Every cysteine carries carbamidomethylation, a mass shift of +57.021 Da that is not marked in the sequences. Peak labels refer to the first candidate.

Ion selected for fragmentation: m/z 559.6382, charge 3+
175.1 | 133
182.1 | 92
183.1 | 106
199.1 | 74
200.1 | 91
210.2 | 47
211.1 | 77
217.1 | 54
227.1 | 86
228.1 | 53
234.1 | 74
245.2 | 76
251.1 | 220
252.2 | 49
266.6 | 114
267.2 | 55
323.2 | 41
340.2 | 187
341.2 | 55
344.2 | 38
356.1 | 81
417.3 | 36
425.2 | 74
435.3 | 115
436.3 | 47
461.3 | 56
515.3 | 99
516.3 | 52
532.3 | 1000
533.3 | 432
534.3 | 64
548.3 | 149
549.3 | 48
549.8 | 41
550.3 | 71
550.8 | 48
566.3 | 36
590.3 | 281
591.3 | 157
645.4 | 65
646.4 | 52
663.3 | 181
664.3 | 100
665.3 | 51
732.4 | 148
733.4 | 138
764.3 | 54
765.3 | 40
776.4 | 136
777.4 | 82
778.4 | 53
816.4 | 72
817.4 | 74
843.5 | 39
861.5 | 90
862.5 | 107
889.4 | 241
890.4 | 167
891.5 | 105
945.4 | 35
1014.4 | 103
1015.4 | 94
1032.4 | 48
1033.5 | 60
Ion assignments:
- y(1), 175.1
- b(2), 251.1
- y(4)++, 266.6
- y(5)++, 323.2
- b(6)++, 344.2
- y(3)-H2O, 417.3
- y(3), 435.3
- y(3) isotope, 436.3
- b(4), 461.3
- y(4)-NH3, 515.3
- y(4), 532.3
- y(4) isotope, 533.3
- b(5), 590.3
- y(5), 645.4
- y(6), 732.4
- b(7), 816.4
- y(7)-H2O, 843.5
- y(7), 861.5
- b(8), 945.4
- b(9)-H2O, 1014.4
- b(9), 1032.4
Candidates:
- LHPIEPEESLPFIR 99%
PTMs: none | Explained intensity: 46% | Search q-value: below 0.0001 | Source protein: Uroporphyrinogen decarboxylase (hemE, Q114U6) | Location: 113-126 | Taxon: Trichodesmium erythraeum | Neutral mass: 1675.893 Da | Residues whose order the peaks leave open: L1-H2, P3-I4, F12-I13

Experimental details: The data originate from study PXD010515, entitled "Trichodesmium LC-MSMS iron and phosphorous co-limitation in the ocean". Organism of origin: Trichodesmium erythraeum IMS101. Recorded for this sample: strain: IMS101. The digest was prepared with trypsin. The measurements were made on Orbitrap Fusion. Expect fragment mass errors of up to 0.5 m/z.